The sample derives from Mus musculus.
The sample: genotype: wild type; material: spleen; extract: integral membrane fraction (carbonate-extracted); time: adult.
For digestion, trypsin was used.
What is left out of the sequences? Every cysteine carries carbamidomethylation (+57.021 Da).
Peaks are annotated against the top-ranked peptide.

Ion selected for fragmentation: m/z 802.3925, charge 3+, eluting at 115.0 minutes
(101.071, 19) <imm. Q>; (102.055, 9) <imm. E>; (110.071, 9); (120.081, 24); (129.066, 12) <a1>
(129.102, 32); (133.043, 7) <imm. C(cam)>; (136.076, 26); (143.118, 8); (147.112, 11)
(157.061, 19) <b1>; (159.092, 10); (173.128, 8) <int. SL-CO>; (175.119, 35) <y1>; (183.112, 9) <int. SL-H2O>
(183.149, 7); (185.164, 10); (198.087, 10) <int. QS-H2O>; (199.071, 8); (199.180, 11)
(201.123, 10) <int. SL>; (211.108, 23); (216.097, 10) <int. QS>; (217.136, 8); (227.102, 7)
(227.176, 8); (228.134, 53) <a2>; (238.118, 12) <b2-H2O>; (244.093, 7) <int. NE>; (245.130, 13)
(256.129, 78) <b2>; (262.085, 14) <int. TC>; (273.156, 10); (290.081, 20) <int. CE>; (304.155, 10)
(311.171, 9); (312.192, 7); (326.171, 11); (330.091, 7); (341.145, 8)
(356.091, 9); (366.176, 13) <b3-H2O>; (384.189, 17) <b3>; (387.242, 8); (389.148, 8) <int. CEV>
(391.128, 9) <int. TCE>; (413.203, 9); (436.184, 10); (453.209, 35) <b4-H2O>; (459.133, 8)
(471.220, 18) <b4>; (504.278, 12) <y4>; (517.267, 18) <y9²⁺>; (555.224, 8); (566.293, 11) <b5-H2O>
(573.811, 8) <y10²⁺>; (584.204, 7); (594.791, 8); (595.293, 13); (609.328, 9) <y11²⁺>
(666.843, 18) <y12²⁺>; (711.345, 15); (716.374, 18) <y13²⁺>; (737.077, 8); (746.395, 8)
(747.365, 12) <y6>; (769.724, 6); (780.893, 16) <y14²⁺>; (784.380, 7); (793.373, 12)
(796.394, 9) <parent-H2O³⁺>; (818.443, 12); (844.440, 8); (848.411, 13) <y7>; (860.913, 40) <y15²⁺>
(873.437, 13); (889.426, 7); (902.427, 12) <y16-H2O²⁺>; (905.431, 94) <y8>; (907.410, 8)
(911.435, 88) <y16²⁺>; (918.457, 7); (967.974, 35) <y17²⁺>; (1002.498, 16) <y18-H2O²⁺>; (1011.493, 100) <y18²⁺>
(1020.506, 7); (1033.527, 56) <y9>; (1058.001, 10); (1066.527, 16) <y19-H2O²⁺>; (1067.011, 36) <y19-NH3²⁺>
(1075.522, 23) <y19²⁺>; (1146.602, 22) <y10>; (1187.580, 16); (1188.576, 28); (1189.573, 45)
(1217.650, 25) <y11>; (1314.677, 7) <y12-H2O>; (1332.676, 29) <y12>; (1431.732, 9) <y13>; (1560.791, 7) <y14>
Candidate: (fo)-QVQSLTCEVDALKGTNESLER, 0.90
Modifications: formylation on the N-terminus | Molecular formula: C98H165N29O39S | Precursor mass error: +0.7 ppm | Cleavages seen: 17 of 20 | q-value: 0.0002 | From protein: Vimentin (Vim, P20152) | Location: 322-342 | Protein's organism: Mus musculus